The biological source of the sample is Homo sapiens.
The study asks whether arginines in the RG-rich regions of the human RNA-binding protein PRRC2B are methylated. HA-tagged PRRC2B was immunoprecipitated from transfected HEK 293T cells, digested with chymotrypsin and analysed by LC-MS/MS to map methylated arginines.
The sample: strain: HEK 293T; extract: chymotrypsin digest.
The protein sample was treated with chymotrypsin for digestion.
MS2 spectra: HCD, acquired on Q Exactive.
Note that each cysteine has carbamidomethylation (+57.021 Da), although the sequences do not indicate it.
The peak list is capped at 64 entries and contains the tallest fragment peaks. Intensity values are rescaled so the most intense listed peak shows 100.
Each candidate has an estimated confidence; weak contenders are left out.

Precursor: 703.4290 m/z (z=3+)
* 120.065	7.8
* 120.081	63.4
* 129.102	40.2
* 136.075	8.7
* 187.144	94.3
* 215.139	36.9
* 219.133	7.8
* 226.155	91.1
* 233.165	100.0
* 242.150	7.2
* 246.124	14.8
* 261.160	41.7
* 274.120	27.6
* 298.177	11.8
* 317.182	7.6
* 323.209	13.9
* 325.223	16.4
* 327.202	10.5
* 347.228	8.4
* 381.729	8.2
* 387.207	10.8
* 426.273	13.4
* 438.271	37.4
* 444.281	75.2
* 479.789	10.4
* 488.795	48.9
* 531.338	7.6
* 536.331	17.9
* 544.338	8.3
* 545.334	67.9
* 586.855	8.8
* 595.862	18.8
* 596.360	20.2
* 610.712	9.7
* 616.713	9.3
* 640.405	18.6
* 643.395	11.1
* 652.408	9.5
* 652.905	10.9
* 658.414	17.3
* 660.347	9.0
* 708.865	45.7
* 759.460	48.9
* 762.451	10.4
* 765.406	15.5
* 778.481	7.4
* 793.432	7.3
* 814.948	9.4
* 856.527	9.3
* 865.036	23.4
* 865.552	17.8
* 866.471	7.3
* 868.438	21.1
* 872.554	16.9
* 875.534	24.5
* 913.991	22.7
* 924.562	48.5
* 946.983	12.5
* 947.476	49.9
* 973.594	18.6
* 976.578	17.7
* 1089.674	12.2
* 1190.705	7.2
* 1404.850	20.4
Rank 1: IFPPKPKDVLTITLTPKVT - very strong
Mods: none | Mass error: -0.2 ppm | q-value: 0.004 | Observed mass: 2107.265 Da | Specificity: one end was not made by the enzyme | Order not shown by the fragments: I1-F2, P3-L10, T11-I12
Annotation: y1 120.065 | immonium F 120.081 | y2 219.133 | a2 233.165 | b2 261.160 | internal PPK 323.209 | internal PKV 325.223 | internal TPK 327.202 | y3 347.228 | y4-H2O 426.273 | y4 444.281 | y5 545.334 | y17(3+) 616.713 | y6-H2O 640.405 | y6 658.414 | y7 759.460 | y17(2+) 924.562 | y9 973.594